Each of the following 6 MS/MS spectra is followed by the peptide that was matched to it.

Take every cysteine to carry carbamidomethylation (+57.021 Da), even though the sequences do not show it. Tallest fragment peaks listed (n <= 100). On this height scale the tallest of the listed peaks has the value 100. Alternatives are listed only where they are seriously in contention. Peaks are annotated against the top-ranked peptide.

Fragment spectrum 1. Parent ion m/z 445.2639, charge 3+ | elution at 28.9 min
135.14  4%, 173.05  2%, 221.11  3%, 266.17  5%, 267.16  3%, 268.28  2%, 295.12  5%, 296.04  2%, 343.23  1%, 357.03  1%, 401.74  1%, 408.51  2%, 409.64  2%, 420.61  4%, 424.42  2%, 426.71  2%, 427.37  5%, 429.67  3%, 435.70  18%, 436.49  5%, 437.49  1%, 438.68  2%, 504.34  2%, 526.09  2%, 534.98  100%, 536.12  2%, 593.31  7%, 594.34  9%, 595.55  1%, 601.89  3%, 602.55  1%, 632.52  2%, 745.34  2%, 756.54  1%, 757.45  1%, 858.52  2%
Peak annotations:
y4+ 504.34
y7+ 858.52
y7++ 429.67
y9++ 534.98
y10++ 601.89
b2+ 266.17
b5++ 295.12
y9-H2O++ 526.09
b8-H2O++ or b8-NH3++ 435.70
Candidate sequences:
1. MK[+6.0201]PILLQGHER[+6.0201] (confidence 99%)

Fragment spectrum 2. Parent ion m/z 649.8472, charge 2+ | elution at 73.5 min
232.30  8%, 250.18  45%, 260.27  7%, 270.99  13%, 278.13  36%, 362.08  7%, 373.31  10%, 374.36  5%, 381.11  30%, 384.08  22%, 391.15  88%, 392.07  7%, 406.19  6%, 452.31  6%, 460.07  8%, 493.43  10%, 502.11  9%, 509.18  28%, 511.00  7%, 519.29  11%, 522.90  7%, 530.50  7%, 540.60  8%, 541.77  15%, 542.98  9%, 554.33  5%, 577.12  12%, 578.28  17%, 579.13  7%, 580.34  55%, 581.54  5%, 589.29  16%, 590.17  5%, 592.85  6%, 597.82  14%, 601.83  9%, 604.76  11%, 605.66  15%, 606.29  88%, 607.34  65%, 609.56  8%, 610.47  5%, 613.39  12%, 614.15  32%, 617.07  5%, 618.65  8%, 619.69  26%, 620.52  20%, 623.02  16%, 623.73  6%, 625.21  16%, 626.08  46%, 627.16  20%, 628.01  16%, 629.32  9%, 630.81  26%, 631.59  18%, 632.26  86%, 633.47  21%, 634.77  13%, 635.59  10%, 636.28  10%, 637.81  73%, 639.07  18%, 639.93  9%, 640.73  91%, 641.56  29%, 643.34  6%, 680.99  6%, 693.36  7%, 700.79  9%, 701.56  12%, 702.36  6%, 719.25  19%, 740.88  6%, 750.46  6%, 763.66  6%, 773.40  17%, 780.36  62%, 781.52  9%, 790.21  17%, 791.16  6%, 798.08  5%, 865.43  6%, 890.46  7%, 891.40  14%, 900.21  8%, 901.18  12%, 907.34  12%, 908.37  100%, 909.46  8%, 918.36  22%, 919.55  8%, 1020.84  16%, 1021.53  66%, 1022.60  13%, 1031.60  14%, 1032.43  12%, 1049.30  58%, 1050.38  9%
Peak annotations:
y2+ 250.18
y3+ 381.11
y4+ 509.18
y5+ 580.34
y6+ 693.36
y7+ 780.36
y8+ 908.37
y9+ 1021.53
y10++ 592.85
b2+ 278.13
b3+ 391.15
b4+ 519.29
b5+ 606.29
b6+ 719.25
b7+ 790.21
b8+ 918.36
b9+ 1049.30
y8-NH3+ 891.40
b4-NH3+ 502.11
b5-NH3+ 589.29
b7-NH3+ 773.40
prec-H2O++ 640.73
b3+ isotope 392.07
b5-NH3+ isotope 590.17
y7+ isotope 781.52
b7+ isotope 791.16
y8+ isotope 909.46
b8+ isotope 919.55
y9+ isotope 1022.60
b9+ isotope 1050.38
Candidate sequences:
1. NYIQSLAQMPK[+6.0201] (confidence 99%)

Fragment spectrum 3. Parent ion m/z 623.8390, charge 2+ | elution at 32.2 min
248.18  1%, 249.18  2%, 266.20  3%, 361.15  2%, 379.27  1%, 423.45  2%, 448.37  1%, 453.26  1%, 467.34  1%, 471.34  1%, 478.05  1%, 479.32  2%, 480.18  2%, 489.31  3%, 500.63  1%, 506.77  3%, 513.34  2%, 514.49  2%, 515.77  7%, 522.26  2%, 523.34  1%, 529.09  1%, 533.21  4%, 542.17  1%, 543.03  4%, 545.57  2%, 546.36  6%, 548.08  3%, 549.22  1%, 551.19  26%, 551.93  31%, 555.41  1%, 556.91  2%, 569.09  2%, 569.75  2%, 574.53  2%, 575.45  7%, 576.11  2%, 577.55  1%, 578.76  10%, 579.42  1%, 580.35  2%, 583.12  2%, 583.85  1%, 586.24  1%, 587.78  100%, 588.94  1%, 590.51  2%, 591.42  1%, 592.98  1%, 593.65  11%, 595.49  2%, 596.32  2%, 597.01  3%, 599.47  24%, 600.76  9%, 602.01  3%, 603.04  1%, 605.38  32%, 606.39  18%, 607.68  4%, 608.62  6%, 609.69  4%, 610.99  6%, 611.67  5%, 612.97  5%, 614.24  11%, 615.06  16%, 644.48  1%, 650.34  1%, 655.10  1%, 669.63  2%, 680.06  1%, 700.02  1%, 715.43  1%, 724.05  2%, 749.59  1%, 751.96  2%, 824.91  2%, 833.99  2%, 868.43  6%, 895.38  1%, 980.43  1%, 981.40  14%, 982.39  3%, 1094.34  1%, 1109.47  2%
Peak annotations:
y4+ 423.45
y8+ 868.43
y9+ 981.40
b2+ 266.20
b2-NH3+ 249.18
b3-H2O+ 361.15
b5-NH3+ 580.35
prec-H2O++ 615.06
y9+ isotope 982.39
Candidate sequences:
1. HQISMQVAQAK[+6.0201] (confidence 85%)
2. other (confidence 15%)

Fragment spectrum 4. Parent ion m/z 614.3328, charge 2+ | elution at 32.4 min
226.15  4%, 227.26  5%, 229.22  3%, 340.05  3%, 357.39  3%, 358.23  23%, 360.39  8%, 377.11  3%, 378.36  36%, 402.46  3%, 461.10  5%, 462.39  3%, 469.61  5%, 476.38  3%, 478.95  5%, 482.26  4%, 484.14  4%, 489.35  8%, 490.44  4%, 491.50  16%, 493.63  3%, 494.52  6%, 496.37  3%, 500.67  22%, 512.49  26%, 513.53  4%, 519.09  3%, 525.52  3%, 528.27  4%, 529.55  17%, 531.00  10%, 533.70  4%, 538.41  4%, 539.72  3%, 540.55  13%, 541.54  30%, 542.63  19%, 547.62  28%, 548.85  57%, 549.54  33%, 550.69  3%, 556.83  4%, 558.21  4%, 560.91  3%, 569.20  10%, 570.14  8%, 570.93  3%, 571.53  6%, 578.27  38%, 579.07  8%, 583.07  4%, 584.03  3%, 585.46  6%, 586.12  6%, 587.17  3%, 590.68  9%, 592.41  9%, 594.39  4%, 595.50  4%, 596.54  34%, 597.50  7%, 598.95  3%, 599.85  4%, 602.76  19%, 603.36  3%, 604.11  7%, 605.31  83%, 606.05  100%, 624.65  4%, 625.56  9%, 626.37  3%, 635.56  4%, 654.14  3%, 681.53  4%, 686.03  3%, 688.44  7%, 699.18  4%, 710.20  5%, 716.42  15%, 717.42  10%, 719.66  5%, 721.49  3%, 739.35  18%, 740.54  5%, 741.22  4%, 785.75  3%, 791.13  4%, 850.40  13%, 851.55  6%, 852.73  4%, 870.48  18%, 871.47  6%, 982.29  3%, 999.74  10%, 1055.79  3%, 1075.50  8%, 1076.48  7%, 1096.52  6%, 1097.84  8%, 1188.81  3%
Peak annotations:
y3+ 378.36
y4+ 512.49
y5+ 625.56
y6+ 739.35
y7+ 870.48
y8+ 999.74
y8++ 500.67
y9++ 548.85
b2+ 229.22
b3+ 358.23
b4+ 489.35
b5+ 603.36
b6+ 716.42
b7+ 850.40
b9+ 1075.50
y8-H2O++ 491.50
prec-H2O++ 605.31
y4+ isotope 513.53
y5+ isotope 626.37
y6+ isotope 740.54
b7+ isotope 851.55
y7+ isotope 871.47
b9+ isotope 1076.48
Candidate sequences:
1. MPEMNIK[+6.0201]PQK[+6.0201] (confidence 99%)

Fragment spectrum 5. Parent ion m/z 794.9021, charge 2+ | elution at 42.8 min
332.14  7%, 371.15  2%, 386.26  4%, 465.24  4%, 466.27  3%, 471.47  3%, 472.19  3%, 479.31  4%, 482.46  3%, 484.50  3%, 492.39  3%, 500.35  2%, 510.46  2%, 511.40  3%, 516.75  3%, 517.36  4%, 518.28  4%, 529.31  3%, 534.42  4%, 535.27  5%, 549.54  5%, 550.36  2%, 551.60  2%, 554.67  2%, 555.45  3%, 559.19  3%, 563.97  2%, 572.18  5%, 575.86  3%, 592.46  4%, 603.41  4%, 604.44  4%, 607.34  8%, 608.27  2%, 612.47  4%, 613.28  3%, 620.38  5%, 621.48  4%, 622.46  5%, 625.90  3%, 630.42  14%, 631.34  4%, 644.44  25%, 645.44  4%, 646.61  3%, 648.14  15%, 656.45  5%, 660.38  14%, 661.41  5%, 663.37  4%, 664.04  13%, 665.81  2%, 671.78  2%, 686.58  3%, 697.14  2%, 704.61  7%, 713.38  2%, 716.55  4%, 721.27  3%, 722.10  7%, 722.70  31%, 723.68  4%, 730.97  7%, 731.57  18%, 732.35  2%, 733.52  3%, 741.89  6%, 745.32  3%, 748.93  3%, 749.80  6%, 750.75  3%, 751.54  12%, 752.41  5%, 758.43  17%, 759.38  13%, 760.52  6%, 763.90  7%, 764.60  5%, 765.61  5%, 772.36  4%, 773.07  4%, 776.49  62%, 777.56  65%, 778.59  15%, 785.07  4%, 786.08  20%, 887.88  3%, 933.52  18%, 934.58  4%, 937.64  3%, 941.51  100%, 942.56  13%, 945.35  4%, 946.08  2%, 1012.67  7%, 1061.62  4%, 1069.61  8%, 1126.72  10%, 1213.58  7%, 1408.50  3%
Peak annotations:
y5+ 644.44
y6+ 731.57
y8+ 941.51
y9+ 1012.67
y10+ 1069.61
y11+ 1126.72
y13++ 664.04
b7+ 648.14
b8+ 745.32
b10+ 945.35
y4-H2O+ 529.31
y6-H2O+ 713.38
b6-H2O+ 559.19
b7-H2O+ 630.42
prec-H2O++ 786.08
b7-H2O+ isotope 631.34
y5+ isotope 645.44
y8+ isotope 942.56
Candidate sequences:
1. MMLSGGAPLSPQTHR[+6.0201] (confidence 99%)

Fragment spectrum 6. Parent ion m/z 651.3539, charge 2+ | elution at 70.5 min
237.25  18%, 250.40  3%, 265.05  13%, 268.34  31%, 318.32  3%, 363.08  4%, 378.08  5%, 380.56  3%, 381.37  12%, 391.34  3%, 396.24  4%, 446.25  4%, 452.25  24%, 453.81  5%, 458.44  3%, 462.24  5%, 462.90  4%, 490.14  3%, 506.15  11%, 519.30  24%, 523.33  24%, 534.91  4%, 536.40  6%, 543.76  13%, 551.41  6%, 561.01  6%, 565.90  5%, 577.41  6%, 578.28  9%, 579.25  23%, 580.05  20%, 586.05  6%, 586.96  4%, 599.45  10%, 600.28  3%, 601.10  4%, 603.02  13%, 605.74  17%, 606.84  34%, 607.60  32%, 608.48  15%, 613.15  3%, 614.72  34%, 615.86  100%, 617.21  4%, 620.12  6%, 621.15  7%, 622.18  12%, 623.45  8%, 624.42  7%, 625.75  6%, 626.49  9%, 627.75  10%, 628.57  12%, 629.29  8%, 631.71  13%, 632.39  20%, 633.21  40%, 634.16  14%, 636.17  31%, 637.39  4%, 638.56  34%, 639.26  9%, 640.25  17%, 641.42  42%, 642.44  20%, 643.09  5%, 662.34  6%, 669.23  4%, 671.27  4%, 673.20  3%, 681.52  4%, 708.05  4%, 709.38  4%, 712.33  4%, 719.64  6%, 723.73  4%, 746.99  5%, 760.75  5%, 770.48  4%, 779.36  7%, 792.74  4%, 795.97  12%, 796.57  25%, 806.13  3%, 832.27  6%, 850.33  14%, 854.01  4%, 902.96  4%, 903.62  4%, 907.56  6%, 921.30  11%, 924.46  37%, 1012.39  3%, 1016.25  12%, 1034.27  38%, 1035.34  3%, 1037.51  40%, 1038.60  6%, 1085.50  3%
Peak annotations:
y4+ 452.25
y5+ 523.33
y8+ 924.46
y9+ 1037.51
y9++ 519.30
b2+ 265.05
b3+ 378.08
b4+ 506.15
b7+ 850.33
b8+ 921.30
b7-H2O+ 832.27
y9+ isotope 1038.60
Candidate sequences:
1. TYIQCIAAISR[+6.0201] (confidence 99%)

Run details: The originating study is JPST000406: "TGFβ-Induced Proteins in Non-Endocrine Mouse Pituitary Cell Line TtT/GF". Source species: Mus musculus. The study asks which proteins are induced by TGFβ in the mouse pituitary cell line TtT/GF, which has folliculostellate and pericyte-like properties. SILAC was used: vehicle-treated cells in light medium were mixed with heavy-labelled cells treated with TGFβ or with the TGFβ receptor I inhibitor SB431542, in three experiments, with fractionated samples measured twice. The proteins were cleaved with trypsin. Note that the instrument was LTQ Orbitrap. Low-resolution MS/MS; allow 0.5 m/z on fragment masses.